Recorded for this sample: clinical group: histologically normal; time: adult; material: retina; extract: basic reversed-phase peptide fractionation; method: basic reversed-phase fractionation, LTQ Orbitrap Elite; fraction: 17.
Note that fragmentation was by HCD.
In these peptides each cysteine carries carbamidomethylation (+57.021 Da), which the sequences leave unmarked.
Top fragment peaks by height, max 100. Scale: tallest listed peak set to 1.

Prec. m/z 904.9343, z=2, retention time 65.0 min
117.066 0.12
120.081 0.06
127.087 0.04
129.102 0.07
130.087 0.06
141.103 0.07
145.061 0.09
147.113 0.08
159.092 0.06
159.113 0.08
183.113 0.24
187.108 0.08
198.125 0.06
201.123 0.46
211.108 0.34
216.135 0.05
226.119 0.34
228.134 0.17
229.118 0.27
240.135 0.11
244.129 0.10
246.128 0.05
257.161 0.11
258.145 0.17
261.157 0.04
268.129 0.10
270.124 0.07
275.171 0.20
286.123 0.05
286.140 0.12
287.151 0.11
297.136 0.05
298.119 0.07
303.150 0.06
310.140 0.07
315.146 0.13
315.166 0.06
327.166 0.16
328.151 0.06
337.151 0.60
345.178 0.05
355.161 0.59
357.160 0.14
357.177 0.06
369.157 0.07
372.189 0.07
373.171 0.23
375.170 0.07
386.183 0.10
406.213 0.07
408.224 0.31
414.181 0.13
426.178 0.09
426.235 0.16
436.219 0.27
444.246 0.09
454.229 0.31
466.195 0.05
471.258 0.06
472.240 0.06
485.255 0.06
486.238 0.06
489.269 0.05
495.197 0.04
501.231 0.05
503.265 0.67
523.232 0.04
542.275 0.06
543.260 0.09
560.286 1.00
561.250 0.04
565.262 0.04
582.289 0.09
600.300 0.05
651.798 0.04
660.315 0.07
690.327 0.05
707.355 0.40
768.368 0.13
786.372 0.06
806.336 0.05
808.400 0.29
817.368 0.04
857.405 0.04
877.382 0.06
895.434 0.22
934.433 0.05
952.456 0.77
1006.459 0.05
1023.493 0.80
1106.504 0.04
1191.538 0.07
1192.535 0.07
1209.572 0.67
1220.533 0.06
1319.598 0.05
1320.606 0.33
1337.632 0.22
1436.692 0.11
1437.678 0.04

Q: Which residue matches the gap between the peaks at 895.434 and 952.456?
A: Gap: 57.022 | Match: glycine (G) | Residue mass: 57.021

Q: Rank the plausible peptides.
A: EVGSVQWAGSTFGPMQK (prob. 0.99)

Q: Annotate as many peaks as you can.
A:
117.066,int. GS-CO
120.081,Imm-F
129.102,y1-H2O
130.087,y1-NH3
145.061,int. GS
147.113,y1
159.092,Imm-W
159.113,int. SV-CO
187.108,int. SV
201.123,a2
211.108,b2-H2O
226.119,int. VGS-H2O
228.134,int. VQ
229.118,b2
244.129,int. VGS
257.161,y2-H2O
258.145,a3
268.129,b3-H2O
275.171,y2
286.123,int. GPM
286.140,b3
287.151,int. QW-CO
315.146,int. QW
315.166,int. SVQ
345.178,a4
355.161,b4-H2O
357.160,int. PMQ
372.189,int. GSVQ
373.171,b4
386.183,int. QWA
406.213,y3
414.181,int. GPMQ
444.246,a5
454.229,b5-H2O
472.240,b5
485.255,y4-H2O
486.238,y4-NH3
503.265,y4
543.260,y5-NH3
560.286,y5
582.289,b6-H2O
600.300,b6
660.315,y12-H2O^2
690.327,y6-NH3
707.355,y6
768.368,b7-H2O
786.372,b7
808.400,y7
895.434,y8
952.456,y9
1006.459,y10-NH3
1023.493,y10
1192.535,y11-NH3
1209.572,y11
1320.606,y12-NH3
1337.632,y12
1436.692,y13

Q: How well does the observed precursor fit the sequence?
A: Since the calculated m/z is 904.9354, the error works out to -1.3 ppm.

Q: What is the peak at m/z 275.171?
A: Peak m/z 275.171 -> y2: the last 2 residues (QK), charge 1+.

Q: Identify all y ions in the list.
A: y1, y2, y3, y4, y5, y6, y7, y8, y9, y10, y11, y12 and y13.